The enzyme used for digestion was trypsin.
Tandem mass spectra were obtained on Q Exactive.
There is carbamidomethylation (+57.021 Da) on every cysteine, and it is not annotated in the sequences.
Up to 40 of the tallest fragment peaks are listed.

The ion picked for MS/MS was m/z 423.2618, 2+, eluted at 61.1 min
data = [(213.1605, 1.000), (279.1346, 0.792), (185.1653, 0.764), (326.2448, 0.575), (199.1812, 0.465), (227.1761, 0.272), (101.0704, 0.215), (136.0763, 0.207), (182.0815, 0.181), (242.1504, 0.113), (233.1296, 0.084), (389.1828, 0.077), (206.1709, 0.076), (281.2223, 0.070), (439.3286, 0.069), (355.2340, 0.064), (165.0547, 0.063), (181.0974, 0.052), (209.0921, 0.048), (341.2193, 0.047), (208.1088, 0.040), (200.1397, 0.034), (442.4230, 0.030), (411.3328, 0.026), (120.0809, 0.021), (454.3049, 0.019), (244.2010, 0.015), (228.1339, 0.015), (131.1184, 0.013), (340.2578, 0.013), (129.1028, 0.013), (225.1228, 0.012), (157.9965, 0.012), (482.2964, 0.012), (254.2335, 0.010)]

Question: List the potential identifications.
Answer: VILIQPY
Reliability: 0.99
Lower-ranked matches: none close

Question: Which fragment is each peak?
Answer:
m/z 213.1605: b2
m/z 279.1346: y2
m/z 185.1653: a2
m/z 326.2448: b3
m/z 199.1812: internal-IL-CO
m/z 227.1761: internal-IL
m/z 101.0704: immonium Q
m/z 136.0763: immonium Y
m/z 182.0815: y1
m/z 242.1504: internal-IQ
m/z 389.1828: y3-H2O
m/z 439.3286: b4
m/z 355.2340: internal-LIQ
m/z 411.3328: a4
m/z 340.2578: internal-ILI